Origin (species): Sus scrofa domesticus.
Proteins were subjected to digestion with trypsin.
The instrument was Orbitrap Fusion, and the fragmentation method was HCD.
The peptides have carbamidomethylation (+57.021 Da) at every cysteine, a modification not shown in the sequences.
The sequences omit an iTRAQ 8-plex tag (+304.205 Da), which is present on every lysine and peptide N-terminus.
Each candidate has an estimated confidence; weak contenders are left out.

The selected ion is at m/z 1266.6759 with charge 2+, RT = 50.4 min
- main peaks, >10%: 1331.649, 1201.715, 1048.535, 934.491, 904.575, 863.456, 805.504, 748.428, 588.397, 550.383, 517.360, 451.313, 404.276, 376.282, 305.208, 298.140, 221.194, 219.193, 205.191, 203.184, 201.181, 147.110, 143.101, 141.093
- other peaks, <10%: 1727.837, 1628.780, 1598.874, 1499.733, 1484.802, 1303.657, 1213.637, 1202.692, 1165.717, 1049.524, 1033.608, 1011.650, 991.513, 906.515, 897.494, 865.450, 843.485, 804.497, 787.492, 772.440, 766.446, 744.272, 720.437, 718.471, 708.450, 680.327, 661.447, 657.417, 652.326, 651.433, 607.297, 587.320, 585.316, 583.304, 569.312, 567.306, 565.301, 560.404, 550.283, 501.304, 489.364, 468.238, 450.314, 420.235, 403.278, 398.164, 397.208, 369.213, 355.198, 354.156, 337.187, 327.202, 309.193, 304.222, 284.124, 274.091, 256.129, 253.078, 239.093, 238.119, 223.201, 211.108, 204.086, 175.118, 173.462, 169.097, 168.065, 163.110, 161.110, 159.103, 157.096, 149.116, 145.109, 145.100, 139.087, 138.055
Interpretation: VLACN[+0.9840]AGGPGEPAEVPGTVK [very strong, 99%]
Modified residues: deamidation on N5 | Molecular formula: C96[13C]14H182N28[15N]2O35S | Calculated monoisotopic mass: 2531.3515 Da | Precursor mass error: -5.6 ppm | Bonds covered: 16 of 19 | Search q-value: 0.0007
Interpreted peaks: 169.10 -> PA internal | 238.12 -> PGT-H2O internal | 256.13 -> PGT internal | 284.12 -> PGE internal | 298.14 -> EPA internal | 355.20 -> VPGT internal | 376.28 -> a1 | 397.21 -> PAEV internal | 404.28 -> b1 | 451.31 -> y1 | 489.36 -> a2 | 517.36 -> b2 | 550.38 -> y2 | 560.40 -> a3 | 588.40 -> b3 | 651.43 -> y3 | 708.45 -> y4 | 720.44 -> a4 | 748.43 -> b4 | 787.49 -> y5-H2O | 805.50 -> y5 | 863.46 -> b5 | 904.58 -> y6 | 934.49 -> b6 | 991.51 -> b7 | 1033.61 -> y7 | 1048.54 -> b8 | 1201.72 -> y9 | 1303.66 -> a11 | 1331.65 -> b11 | 1484.80 -> y12 | 1499.73 -> b13 | 1598.87 -> y14 | 1628.78 -> b14 | 1727.84 -> b15